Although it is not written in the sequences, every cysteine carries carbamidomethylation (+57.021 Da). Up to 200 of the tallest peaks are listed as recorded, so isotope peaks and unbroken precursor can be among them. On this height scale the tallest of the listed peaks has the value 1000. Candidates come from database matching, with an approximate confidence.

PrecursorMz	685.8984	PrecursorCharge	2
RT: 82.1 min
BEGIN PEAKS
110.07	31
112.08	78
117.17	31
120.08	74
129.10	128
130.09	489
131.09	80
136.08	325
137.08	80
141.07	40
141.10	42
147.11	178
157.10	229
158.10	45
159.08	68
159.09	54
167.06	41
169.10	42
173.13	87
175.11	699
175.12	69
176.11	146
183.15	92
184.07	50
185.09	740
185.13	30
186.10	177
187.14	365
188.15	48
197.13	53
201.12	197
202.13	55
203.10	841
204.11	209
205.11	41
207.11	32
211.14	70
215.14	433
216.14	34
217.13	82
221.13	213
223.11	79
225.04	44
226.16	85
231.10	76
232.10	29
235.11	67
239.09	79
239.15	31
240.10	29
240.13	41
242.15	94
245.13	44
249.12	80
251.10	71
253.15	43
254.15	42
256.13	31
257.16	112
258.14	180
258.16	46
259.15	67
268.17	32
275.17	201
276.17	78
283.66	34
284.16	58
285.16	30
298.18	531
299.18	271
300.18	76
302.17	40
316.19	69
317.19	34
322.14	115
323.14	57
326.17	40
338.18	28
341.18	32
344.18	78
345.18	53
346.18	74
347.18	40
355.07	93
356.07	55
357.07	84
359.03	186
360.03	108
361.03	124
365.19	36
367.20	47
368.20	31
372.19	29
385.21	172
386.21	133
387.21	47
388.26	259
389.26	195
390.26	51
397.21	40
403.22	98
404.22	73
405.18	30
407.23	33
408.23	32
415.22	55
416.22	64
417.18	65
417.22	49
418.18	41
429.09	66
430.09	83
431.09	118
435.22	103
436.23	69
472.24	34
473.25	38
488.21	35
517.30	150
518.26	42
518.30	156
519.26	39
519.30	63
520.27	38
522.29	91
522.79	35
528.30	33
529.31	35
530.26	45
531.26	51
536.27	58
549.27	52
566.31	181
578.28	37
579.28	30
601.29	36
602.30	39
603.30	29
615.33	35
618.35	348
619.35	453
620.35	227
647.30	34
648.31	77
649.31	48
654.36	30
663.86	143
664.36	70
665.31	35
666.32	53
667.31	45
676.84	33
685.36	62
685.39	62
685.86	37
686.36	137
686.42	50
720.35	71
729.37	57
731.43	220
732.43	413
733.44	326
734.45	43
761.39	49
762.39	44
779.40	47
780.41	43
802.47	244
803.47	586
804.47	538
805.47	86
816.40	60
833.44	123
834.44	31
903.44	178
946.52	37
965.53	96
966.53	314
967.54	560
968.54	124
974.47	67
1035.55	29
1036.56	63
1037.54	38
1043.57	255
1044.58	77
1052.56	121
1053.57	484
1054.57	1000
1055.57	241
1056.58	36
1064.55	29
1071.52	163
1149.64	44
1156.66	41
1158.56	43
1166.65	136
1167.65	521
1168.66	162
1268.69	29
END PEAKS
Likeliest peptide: TILPILTQGATDK - 90%
Theoretical neutral mass: 1369.7817 Da; Mass error: +0.4 ppm; Explained intensity: 11%; Bond coverage: 6 of 12; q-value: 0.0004; Protein: CLASP N-terminal domain (A0A0F7SGI0); Location: 464-476
Interpreted peaks:
147.11: y1
720.35: y7
833.44: y8
946.52: y9
1043.57: y10
522.29: y10^2
1156.66: y11
215.14: b2
129.10: y1-H2O
130.09: y1-NH3
601.29: y6-H2O
816.40: y8-NH3
197.13: b2-H2O
187.14: a2
131.09: y1-NH3 13C
188.15: a2 13C
216.14: b2 13C
522.79: y10^2 13C
834.44: y8 13C
1044.58: y10 13C
Likely also present: TTLSYAITELQK [z=2] - b2 203.10, y2 275.17, b3 316.19, y3 388.26, b4 403.22, y4 517.30, y5 618.35, y6 731.43, y7 802.47, y8 965.53, y9 1052.56

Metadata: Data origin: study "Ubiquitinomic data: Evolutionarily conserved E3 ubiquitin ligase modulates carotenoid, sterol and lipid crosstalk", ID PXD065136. Sample species: Phaffia rhodozyma. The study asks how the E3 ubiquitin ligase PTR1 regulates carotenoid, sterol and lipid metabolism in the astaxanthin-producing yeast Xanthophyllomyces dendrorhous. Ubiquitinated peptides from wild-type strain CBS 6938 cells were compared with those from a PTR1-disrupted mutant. Sample conditions: strain: CBS 6938; material: cells; time: 12 h culture; extract: K-ε-GG ubiquitin remnant peptide enrichment. Digest: trypsin. MS/MS on Q Exactive HF-X, fragmentation by HCD.